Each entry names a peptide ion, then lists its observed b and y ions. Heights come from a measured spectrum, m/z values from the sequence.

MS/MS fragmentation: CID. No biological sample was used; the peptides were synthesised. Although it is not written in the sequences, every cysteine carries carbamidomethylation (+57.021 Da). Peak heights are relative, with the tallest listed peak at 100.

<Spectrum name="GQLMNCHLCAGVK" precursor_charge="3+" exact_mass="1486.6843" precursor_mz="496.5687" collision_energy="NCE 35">
<Mz>147.113 152.105 186.087 246.181 299.171 303.203 324.181 374.240 392.710 421.176 430.212 472.726 477.718 529.747 534.270 544.255 593.252 595.267 621.762 647.354 651.809 671.297 704.285 784.413 841.344 944.444 954.428 1058.487</Mz>
<relInt>1 2 16 1 7 1 1 1 1 1 1 5 4 17 1 1 1 41 1 1 100 1 1 1 1 1 1 1</relInt>
<label>"y1" "y3++" "b2" "y2" "b3" "y3" "y6++" "y4" "y7++" "b7++" "b4" "y8++" "b8++" "y9++" "y5" "b5" "b10++" "y10++" "b11++" "y6" "y11++" "b12++" "b6" "y7" "b7" "y8" "b8" "y9"</label>
</Spectrum>

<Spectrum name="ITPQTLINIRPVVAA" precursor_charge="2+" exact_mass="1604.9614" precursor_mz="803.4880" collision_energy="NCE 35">
<Mz>260.160 312.192 359.229 363.237 420.259 440.250 456.282 533.343 541.298 575.851 612.383 624.377 654.382 673.911 696.422 723.446 725.467 746.946 758.964 767.466 839.510 881.509 952.594 994.593 1065.678 1150.694 1166.726 1247.747 1294.784 1346.815 1391.837 1445.884</Mz>
<relInt>1 1 1 1 1 1 6 1 1 1 18 2 5 2 100 15 5 2 15 8 13 2 10 10 3 13 3 1 1 1 2 1</relInt>
<label>"y3" "b3" "y4" "y7++" "y8++" "b4" "y5" "y10++" "b5" "b10++" "y6" "b11++" "b6" "b12++" "y13++" "b13++" "y7" "y14++" "b14++" "b7" "y8" "b8" "y9" "b9" "y10" "b10" "y11" "b11" "y12" "b12" "y13" "b13"</label>
</Spectrum>

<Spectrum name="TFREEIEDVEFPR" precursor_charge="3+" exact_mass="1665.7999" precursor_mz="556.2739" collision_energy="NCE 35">
<Mz>175.119 203.116 210.124 249.123 272.172 274.645 324.179 332.158 381.693 388.701 405.224 419.240 446.214 453.222 502.756 510.735 534.267 548.283 560.269 567.277 624.791 631.799 647.351 663.310 698.325 709.849 746.851 762.378 776.394 783.383 891.421 905.436 1004.505 1020.463 1119.532 1248.574 1262.590 1395.643</Mz>
<relInt>2 1 1 2 14 1 9 1 9 11 5 67 9 22 5 59 4 100 5 1 30 1 16 10 13 9 1 35 22 1 11 16 1 18 3 1 1 1</relInt>
<label>"y1" "b3++" "y3++" "b2" "y2" "y4++" "y5++" "b5++" "y6++" "b6++" "b3" "y3" "y7++" "b7++" "y8++" "b8++" "b4" "y4" "b9++" "y9++" "b10++" "y10++" "y5" "b5" "b11++" "y11++" "b12++" "y6" "b6" "y12++" "y7" "b7" "y8" "b8" "b9" "b10" "y10" "b11"</label>
</Spectrum>

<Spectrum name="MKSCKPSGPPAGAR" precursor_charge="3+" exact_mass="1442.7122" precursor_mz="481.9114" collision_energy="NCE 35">
<Mz>152.092 175.119 236.137 246.156 254.106 260.143 284.664 303.178 313.174 318.154 347.175 356.690 366.680 374.215 405.217 410.196 438.707 469.264 471.267 487.233 507.205 535.760 549.280 568.320 571.278 592.796 625.342 635.300 635.308 656.843 712.374 732.353 809.426 819.385 876.407 937.521 973.459 1097.552 1184.584</Mz>
<relInt>1 1 1 1 1 8 5 1 1 1 2 1 1 2 6 1 12 6 13 1 1 1 7 5 1 100 3 4 4 18 2 1 14 1 2 1 1 1 1</relInt>
<label>"y3++" "y1" "y5++" "y2" "b4++" "b2" "y6++" "y3" "y7++" "b5++" "b3" "y8++" "b6++" "y4" "y9++" "b7++" "b8++" "y10++" "y5" "b9++" "b4" "b10++" "y11++" "y6" "b11++" "y12++" "y7" "b5" "b13++" "y13++" "y8" "b6" "y9" "b7" "b8" "y10" "b9" "y11" "y12"</label>
</Spectrum>

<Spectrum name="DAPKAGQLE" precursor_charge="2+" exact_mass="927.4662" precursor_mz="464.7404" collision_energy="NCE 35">
<Mz>148.060 187.071 206.613 242.132 261.145 284.124 323.182 334.672 371.708 389.203 391.214 407.227 412.219 446.225 483.256 517.262 540.278 645.357 668.336 742.409 781.420 813.446</Mz>
<relInt>4 5 1 1 6 1 1 1 100 1 4 1 2 2 2 3 1 1 7 17 9 1</relInt>
<label>"y1" "b2" "b4++" "b5++" "y2" "b3" "y6++" "b7++" "y7++" "y3" "b8++" "y8++" "b4" "y4" "b5" "y5" "b6" "y6" "b7" "y7" "b8" "y8"</label>
</Spectrum>

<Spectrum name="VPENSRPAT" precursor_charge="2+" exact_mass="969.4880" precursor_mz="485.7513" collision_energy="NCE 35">
<Mz>191.103 197.128 222.632 266.148 288.155 323.169 326.171 342.177 387.691 390.704 426.222 436.217 440.214 444.257 527.246 531.289 645.331 683.347 774.374 851.437 871.427</Mz>
<relInt>1 2 1 1 3 1 2 1 1 1 4 100 1 1 1 3 7 3 9 1 3</relInt>
<label>"y2" "b2" "y4++" "y5++" "y3" "y6++" "b3" "b6++" "y7++" "b7++" "b8++" "y8++" "b4" "y4" "b5" "y5" "y6" "b6" "y7" "b8" "y8"</label>
</Spectrum>

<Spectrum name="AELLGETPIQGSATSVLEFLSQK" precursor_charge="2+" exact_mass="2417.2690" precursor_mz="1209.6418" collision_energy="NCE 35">
<Mz>362.203 427.255 475.287 484.277 613.319 622.356 655.354 683.864 714.367 747.894 751.398 804.436 811.420 852.962 864.483 903.486 924.504 963.551 996.518 1050.583 1052.562 1053.060 1109.584 1109.602 1151.631 1196.616 1222.668 1267.653 1309.700 1366.721 1368.701 1455.733 1494.780 1554.801 1607.864 1667.885 1704.917 1796.928 1805.964 1935.007 1943.996 1992.028</Mz>
<relInt>4 1 5 1 5 12 1 1 16 1 12 1 2 7 23 10 11 8 12 15 23 23 17 17 18 2 12 4 13 51 6 3 28 6 3 5 100 7 21 3 4 7</relInt>
<label>"y3" "b4" "y4" "b5" "b6" "y5" "y12++" "y13++" "b7" "y14++" "y6" "y15++" "b8" "y16++" "y7" "y17++" "b9" "y8" "y19++" "y9" "b10" "y20++" "b11" "y21++" "y10" "b12" "y11" "b13" "y12" "y13" "b14" "b15" "y14" "b16" "y15" "b17" "y16" "b18" "y17" "y18" "b19" "y19"</label>
</Spectrum>

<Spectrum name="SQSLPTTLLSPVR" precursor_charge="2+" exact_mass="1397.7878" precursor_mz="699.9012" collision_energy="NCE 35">
<Mz>216.098 274.187 303.130 371.240 393.248 416.214 443.771 458.272 492.298 513.267 548.840 571.356 592.356 614.314 656.385 684.440 715.362 785.488 828.446 886.536 941.530 983.588 1028.562 1096.672 1125.615 1183.704 1224.683 1311.763</Mz>
<relInt>4 1 4 10 1 6 1 25 3 1 3 10 1 1 2 6 1 3 4 2 9 100 5 5 1 19 1 1</relInt>
<label>"b2" "y2" "b3" "y3" "y7++" "b4" "y8++" "y4" "y9++" "b5" "y10++" "y5" "y11++" "b6" "y12++" "y6" "b7" "y7" "b8" "y8" "b9" "y9" "b10" "y10" "b11" "y11" "b12" "y12"</label>
</Spectrum>

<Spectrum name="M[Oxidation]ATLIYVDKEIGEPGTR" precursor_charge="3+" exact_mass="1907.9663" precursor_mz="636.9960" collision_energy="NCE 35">
<Mz>215.624 219.080 276.167 280.145 308.656 320.127 333.188 365.198 429.719 430.241 433.212 493.767 526.278 546.296 551.280 559.283 590.800 600.815 616.305 647.342 675.852 682.346 709.359 729.389 738.888 740.374 788.900 808.427 845.954 858.432 867.935 881.473 923.454 986.527 1051.549 1101.553 1180.592 1200.622 1293.676 1350.697 1476.769 1479.740 1734.862</Mz>
<relInt>2 8 1 1 1 3 1 1 1 25 3 5 1 8 8 7 16 12 100 3 2 52 3 10 40 5 1 3 67 5 1 5 2 1 1 1 7 1 1 1 1 1 1</relInt>
<label>"y4++" "b2" "y2" "y5++" "y6++" "b3" "y3" "y7++" "y8++" "y4" "b4" "y9++" "b9++" "b5" "y10++" "y5" "b10++" "y11++" "y6" "b11++" "b12++" "y12++" "b6" "y7" "y13++" "b13++" "b14++" "b7" "y15++" "y8" "b16++" "y16++" "b8" "y9" "b9" "y10" "b10" "y11" "b11" "b12" "y13" "b13" "b16"</label>
</Spectrum>

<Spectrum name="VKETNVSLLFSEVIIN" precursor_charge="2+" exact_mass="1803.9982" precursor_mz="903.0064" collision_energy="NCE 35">
<Mz>357.213 359.229 436.248 458.261 458.297 566.324 572.304 587.340 671.372 674.361 674.372 723.896 758.404 780.438 821.440 836.980 853.472 871.488 934.524 984.572 1047.609 1131.641 1134.641 1218.673 1233.709 1347.715 1347.752 1446.784 1448.800 1559.868 1577.842</Mz>
<relInt>4 11 1 7 7 3 14 8 37 28 28 30 33 66 51 100 22 60 15 48 6 35 16 7 6 11 11 17 9 27 2</relInt>
<label>"b3" "y3" "b8++" "b4" "y4" "b10++" "b5" "y5" "b6" "b12++" "y6" "b13++" "b7" "b14++" "y7" "b15++" "y15++" "b8" "y8" "b9" "y9" "b10" "y10" "b11" "y11" "b12" "y12" "b13" "y13" "b14" "y14"</label>
</Spectrum>

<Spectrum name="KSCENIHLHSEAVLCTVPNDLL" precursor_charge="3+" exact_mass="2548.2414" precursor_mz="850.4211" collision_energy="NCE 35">
<Mz>245.186 310.129 360.213 376.165 435.200 474.256 505.208 560.272 571.309 619.250 668.309 670.377 703.828 732.334 753.362 771.425 809.904 869.393 889.919 909.464 931.455 940.443 966.006 982.477 989.977 1023.028 1038.504 1044.539 1087.549 1095.525 1119.536 1143.608 1153.039 1167.564 1206.568 1209.581 1211.080 1214.645 1335.611 1343.688 1406.648 1430.720 1505.717 1567.778 1618.801 1778.831</Mz>
<relInt>1 1 1 1 1 1 1 1 24 1 1 2 1 1 7 2 9 1 6 1 4 6 1 8 100 1 1 2 1 3 1 1 8 1 1 3 2 1 1 1 1 1 1 1 1 1</relInt>
<label>"y2" "b5++" "y3" "b3" "b7++" "y4" "b4" "b9++" "y5" "b5" "b11++" "y6" "b12++" "b6" "b13++" "y7" "b14++" "b7" "b15++" "y16++" "y8" "b16++" "y17++" "b8" "b17++" "y18++" "b18++" "y9" "y19++" "b19++" "b9" "y10" "b20++" "y20++" "b10" "b21++" "y21++" "y11" "b11" "y12" "b12" "y13" "b13" "y14" "b14" "b15"</label>
</Spectrum>

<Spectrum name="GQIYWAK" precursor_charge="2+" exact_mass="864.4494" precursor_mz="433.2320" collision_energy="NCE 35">
<Mz>147.113 186.087 218.150 284.150 299.171 340.692 404.229 404.721 462.235 567.293 648.314 680.377 719.351</Mz>
<relInt>1 51 2 1 20 1 7 7 3 67 3 100 4</relInt>
<label>"y1" "b2" "y2" "y4++" "b3" "y5++" "y3" "y6++" "b4" "y4" "b5" "y5" "b6"</label>
</Spectrum>